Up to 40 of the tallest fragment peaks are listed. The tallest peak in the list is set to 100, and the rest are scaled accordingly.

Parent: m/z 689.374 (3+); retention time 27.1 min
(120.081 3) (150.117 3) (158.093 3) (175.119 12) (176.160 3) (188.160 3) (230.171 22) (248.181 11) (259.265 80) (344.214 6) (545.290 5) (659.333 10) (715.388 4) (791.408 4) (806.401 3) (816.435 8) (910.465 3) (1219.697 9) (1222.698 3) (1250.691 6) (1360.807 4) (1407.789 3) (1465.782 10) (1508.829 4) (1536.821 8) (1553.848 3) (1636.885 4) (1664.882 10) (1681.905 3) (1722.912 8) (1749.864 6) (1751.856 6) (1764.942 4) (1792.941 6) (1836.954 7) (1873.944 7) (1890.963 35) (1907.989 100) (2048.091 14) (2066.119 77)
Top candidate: [TMT6plex]-NSNNFSK[TMT6plex]TNAQQVR
Estimated confidence: high
Modified residues: a TMT 6/10/11-plex tag on the N-terminus and a TMT 6/10/11-plex tag on K7
Bonds covered: 11 of 13
Protein match: Small, acid-soluble spore protein gamma-type (sspE, P07784)
Location: 3-16
Precursor neutral mass: 2065.100 Da
Stretches of unproven order: S2-N3, S6-K7
Fragment annotation: 175.12 y1 +R; 715.39 y6; 816.44 y7 +T; 1407.79 y10 +FSK[TMT6plex]; 1722.91 y13 +SNN; 344.21 b1 +[TMT6plex]-N; 545.29 b3 +SN; 659.33 b4 +N; 806.40 b5 +F; 1250.69 b7 +SK[TMT6plex]; 1465.78 b9 +TN; 1536.82 b10 +A; 1664.88 b11 +Q; 1792.94 b12 +Q; 158.09 y1-NH3; 1222.70 a7; 1508.83 a10; 1636.89 a11; 1764.94 a12; 2066.12 prec; 120.08 imm. F; 230.17 whole tag

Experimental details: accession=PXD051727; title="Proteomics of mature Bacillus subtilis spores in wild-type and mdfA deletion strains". The sample is from Bacillus subtilis PY79. The sample: strain: PY79; material: mature spores; extract: high pH reversed-phase peptide fraction; fraction: 6. The digestion used trypsin. Mass spectrometer used: Orbitrap Fusion.